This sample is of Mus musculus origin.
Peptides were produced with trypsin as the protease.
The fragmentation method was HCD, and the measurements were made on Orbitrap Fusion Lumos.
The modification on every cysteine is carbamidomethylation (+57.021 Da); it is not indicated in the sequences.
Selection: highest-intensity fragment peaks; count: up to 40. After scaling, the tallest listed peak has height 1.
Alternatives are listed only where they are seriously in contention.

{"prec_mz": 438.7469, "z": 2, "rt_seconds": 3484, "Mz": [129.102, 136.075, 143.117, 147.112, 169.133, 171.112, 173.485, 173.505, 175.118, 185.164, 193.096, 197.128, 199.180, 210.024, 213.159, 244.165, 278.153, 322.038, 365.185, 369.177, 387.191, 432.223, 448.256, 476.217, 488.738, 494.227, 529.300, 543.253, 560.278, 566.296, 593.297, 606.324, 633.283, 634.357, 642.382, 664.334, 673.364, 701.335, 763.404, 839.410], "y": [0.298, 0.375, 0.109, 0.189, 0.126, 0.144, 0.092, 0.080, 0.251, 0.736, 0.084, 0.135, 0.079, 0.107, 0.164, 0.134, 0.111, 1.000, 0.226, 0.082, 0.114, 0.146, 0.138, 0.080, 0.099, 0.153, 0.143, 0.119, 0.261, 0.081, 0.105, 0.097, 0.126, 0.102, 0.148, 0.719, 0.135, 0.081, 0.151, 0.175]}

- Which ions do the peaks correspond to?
  185.16 a2, 664.33 y6, 129.10 y1-H2O, 365.19 y3, 147.11 y1, 213.16 b2, 494.23 y4, 763.40 y7, 278.15 y2, 593.30 y5, 476.22 y4-H2O

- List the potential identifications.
  LVAVESMK, probability 99%

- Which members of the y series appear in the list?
  y1, y2, y3, y4, y5, y6 and y7.